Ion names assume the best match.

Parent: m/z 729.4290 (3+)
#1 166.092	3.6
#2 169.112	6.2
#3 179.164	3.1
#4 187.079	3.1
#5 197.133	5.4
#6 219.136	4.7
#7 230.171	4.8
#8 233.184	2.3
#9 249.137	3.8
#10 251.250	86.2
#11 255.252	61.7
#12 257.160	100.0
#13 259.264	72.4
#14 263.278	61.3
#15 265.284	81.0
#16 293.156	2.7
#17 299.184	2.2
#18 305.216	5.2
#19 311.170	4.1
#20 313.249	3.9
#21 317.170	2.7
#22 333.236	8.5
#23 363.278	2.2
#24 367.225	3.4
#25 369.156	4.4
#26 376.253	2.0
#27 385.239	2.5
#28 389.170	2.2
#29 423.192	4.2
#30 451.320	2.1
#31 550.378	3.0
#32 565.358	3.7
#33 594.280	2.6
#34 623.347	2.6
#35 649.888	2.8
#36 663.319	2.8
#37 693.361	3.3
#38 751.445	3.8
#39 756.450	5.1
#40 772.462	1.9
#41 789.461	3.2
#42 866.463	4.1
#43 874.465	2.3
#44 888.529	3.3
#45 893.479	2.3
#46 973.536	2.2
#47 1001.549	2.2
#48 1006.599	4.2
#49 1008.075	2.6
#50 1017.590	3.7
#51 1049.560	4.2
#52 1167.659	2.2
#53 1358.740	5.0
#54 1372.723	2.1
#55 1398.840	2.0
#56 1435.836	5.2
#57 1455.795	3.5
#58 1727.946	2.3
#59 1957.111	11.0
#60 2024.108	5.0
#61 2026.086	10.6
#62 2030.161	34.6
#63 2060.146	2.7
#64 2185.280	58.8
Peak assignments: intact tag = 305.22, b1 = 376.25, y1 = 451.32, y2 = 565.36, y5^2+ = 649.89, y3 = 751.45, y7^2+ = 756.45, y4 = 866.46, b8 = 1435.84
Interpretation: [TMTpro]-AIADNVK[TMTpro]DWNK[TMTpro] (highly likely)
Mods: a TMTpro tag on the N-terminus, a TMTpro tag on K7 and a TMTpro tag on K11
Formula: C80[13C]21H163N19[15N]6O27
Calculated monoisotopic mass: 2185.2677 Da
Error: -1.2 ppm
Intensity explained: 4%
Cleavages seen: 7 of 10
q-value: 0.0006
Measured neutral mass: 2185.265 Da
Order taken from the database: I2-D4, N5-V6

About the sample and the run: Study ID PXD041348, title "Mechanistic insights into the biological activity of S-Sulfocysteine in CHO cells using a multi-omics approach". Sample origin: Cricetulus griseus. Sample conditions: run type: fraction series; strain: CHO-K1 GS; material: cells; extract: tryptic peptides, high pH reversed-phase fraction; fraction: fraction 3. Digestion: trypsin. What were the spectra measured on? timsTOF Pro.